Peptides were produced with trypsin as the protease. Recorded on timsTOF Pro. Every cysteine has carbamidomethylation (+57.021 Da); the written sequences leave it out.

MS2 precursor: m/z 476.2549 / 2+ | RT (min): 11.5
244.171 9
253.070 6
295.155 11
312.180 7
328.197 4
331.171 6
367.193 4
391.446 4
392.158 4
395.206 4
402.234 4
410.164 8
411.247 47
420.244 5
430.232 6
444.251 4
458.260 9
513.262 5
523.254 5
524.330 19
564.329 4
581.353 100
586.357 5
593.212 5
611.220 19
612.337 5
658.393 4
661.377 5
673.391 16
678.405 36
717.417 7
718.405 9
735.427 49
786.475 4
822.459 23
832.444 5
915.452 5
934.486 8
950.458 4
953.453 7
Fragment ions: 312.180 y2; 411.247 y3; 524.330 y4; 581.353 y5; 678.405 y6; 735.427 y7; 822.459 y8; 295.155 y2-NH3; 564.329 y5-NH3; 661.377 y6-NH3; 718.405 y7-NH3; 410.164 b5-H2O; 523.254 b6-H2O
Peptide matches: {"ESGPGIVHR": "99%"}
Chemical formula: C40H66N14O13
Calculated mass: 950.4934 Da
Backbone bonds with an ion: 7 of 8
Neutral mass: 950.495 Da
Specificity: one end was not made by the enzyme
Order not fixed by the main ion series: H8-R9